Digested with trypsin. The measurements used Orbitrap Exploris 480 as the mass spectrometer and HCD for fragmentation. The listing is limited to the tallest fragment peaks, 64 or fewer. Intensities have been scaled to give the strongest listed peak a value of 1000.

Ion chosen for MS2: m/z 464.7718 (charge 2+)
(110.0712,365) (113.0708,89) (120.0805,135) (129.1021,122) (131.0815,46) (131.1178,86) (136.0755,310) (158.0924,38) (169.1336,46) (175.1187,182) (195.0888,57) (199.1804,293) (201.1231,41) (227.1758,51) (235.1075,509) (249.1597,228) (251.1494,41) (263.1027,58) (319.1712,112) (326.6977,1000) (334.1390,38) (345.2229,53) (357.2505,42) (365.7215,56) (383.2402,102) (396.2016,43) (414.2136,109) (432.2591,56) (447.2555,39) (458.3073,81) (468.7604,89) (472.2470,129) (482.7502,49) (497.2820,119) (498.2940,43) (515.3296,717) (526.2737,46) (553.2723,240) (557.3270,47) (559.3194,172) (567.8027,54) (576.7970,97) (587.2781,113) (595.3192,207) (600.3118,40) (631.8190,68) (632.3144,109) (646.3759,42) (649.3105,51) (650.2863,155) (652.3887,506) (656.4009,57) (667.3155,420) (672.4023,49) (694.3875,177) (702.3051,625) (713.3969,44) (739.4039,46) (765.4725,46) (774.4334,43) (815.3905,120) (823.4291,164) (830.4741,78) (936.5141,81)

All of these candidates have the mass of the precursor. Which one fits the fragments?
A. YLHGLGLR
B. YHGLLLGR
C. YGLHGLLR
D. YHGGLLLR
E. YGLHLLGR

Answer: A

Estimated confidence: 0.99
Identified fragments:
110.0712  imm H
136.0755  imm Y
158.0924  y1-NH3+
175.1187  y1+
195.0888  int(HG)
249.1597  a2+
251.1494  int(LH)
326.6977  y6++
345.2229  y3+
383.2402  y7++
396.2016  b3-H2O+
414.2136  b3+
458.3073  y4+
515.3296  y5+
652.3887  y6+
765.4725  y7+
Likely co-fragmented peptide: LQTDLEVYKER (3+), giving y3+ 432.2591, y4+ 595.3192, y5+ 694.3875, y6+ 823.4291, y7+ 936.5141